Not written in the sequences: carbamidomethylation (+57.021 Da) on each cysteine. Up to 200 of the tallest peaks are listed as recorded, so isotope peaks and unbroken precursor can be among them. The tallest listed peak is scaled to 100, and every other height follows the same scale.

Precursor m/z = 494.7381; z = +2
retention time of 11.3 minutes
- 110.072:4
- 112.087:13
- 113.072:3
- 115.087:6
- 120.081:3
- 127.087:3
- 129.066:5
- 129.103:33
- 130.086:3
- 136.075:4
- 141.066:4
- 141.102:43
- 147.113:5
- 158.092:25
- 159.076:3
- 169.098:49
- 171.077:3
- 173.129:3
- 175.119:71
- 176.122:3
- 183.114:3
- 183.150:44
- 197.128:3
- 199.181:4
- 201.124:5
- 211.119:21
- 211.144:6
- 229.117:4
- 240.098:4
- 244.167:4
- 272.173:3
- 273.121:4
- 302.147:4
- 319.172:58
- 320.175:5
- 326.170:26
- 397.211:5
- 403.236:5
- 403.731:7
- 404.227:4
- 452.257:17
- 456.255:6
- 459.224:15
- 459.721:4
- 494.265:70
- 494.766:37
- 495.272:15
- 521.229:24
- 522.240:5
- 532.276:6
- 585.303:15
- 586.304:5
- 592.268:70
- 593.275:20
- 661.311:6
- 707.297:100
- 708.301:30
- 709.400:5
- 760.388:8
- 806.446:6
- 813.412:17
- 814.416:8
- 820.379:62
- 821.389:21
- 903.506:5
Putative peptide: APLDASDSGR
ID confidence: 99%
Modifications: none
Formula: C39H65N13O17
Precursor mass error: -0.5 ppm
Cleavages seen: 7 of 9
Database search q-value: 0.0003
Organism: Homo sapiens
Order not shown by the fragments: S6-D7, S8-G9
What each peak is:
175.119  y(1)
319.172  y(3)
521.229  y(5)
592.268  y(6)
707.297  y(7)
820.379  y(8)
459.224  y(9)++
169.098  b(2)
397.211  b(4)
158.092  y(1)-NH3
302.147  y(3)-NH3
141.102  a(2)
141.066  internal AS-H2O
159.076  internal AS
183.150  internal PL-CO
201.124  internal LD-CO
211.144  internal PL
229.117  internal LD
326.170  internal PLD
112.087  Imm-R-NH3
176.122  y(1) isotope
320.175  y(3) isotope
459.721  y(9)++ isotope
593.275  y(6) isotope
708.301  y(7) isotope
821.389  y(8) isotope

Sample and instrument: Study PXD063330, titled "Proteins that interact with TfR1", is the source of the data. Sample: Homo sapiens. The sample: material: cell lysate immunoprecipitate; genotype: stable Flag-TfR1 expression; treatment: anti-Flag pull-down (bait Flag-TfR1); extract: anti-Flag immunoprecipitation, gel-excised tryptic digest. Digest: trypsin. Which instrument and fragmentation? Q Exactive and HCD.